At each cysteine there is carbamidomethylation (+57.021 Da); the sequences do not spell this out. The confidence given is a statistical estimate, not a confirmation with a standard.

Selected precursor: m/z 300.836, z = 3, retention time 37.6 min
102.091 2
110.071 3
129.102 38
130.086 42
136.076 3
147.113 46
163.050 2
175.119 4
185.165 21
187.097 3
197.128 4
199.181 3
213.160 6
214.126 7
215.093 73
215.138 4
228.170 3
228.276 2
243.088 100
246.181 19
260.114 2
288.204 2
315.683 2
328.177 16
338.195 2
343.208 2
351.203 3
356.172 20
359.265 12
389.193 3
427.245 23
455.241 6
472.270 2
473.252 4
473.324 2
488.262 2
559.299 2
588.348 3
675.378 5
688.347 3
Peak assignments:
* 147.113 = y1
* 351.203 = y3
* 488.262 = y4
* 559.299 = y5
* 688.347 = y6
* 213.160 = b2
* 129.102 = y1-H2O
* 130.086 = y1-NH3
* 185.165 = a2
* 110.071 = imm. H
Top candidate: VLEAHGFK, probability 98%
Formula: C42H65N11O11
Calculated mass: 899.4865 Da
Explained intensity: 33%
Bonds covered: 5 of 7
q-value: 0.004
Neutral mass: 899.486 Da
Residues whose order the peaks leave open: V1-L2, G6-F7

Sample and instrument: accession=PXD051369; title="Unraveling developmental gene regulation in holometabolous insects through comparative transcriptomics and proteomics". The origin of the sample is Bombyx mori. Recorded for this sample: material: whole animal; time: egg, freshly laid (white); stage: egg. Cleavage enzyme: trypsin. Fragmentation by HCD; spectra measured on Orbitrap Exploris 480.